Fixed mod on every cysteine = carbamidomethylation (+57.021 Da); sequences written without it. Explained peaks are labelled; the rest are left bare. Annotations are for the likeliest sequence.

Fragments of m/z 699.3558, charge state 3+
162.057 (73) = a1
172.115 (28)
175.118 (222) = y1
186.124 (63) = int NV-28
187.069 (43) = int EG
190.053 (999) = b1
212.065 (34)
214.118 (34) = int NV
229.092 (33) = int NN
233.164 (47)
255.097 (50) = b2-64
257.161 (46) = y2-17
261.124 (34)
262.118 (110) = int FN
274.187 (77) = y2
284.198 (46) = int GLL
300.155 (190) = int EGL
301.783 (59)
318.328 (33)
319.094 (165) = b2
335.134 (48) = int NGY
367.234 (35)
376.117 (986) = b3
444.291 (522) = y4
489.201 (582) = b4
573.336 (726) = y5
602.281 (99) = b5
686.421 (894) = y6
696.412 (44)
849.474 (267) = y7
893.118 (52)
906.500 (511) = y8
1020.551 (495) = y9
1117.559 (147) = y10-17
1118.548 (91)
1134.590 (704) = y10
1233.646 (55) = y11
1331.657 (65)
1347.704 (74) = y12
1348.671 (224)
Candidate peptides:
1) [+42.0106]-M[+15.9949]EGLLFNVNNGYIEGIVR 99%
Mods: acetylation on the N-terminus and oxidation on M1 | Calculated monoisotopic mass: 2095.0408 Da | Backbone bonds with an ion: 16 of 17 | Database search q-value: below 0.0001 | Protein match: V-type proton ATPase subunit (SMACR_08273, A0A8S8ZSC8) | Residues: 1-18 | Species: Sordaria macrospora | Observed mass: 2095.046 Da | Stretches of unproven order: G15-I16

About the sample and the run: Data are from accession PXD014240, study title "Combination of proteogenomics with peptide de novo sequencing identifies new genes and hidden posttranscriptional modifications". The sample material stems from Sordaria macrospora. Sample conditions: strain: R19027 (wild type); genotype: wild type; genome: PRJNA391581; material: mycelium; time: 7 days; medium: BMM liquid medium; method: trypsin digestion, pH 8. The peptides result from digestion with trypsin.